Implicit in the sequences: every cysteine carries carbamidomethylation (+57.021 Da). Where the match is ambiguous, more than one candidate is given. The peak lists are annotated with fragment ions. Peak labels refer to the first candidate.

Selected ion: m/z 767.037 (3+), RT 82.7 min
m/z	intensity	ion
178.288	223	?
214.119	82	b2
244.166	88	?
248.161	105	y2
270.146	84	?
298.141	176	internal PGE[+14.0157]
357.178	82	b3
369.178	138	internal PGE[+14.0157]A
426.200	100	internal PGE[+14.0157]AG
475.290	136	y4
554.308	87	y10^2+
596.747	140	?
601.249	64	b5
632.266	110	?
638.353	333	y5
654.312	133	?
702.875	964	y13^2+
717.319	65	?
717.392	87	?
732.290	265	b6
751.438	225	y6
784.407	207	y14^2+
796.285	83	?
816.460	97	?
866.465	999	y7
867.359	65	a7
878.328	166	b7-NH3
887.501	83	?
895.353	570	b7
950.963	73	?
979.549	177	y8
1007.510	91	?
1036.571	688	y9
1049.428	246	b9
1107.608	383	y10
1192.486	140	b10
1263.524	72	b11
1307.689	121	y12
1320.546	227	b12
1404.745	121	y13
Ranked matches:
  VNE[+14.0157]DEMYPGE[+14.0157]AGIDIYNLTK (confidence 0.80)
  VNEDE[+14.0157]MYPGE[+14.0157]AGIDIYNLTK (confidence 0.05)
Source protein: DNA-directed RNA polymerase subunit beta (rpoB, P0A8V4)
Position in protein: 736-755

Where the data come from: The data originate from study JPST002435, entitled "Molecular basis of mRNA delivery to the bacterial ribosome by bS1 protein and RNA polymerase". This one is from Escherichia coli. Sample details: fraction: peptide SEC fraction 8. The protein sample was treated with trypsin for digestion. Which instrument and fragmentation? Orbitrap Fusion Lumos and HCD.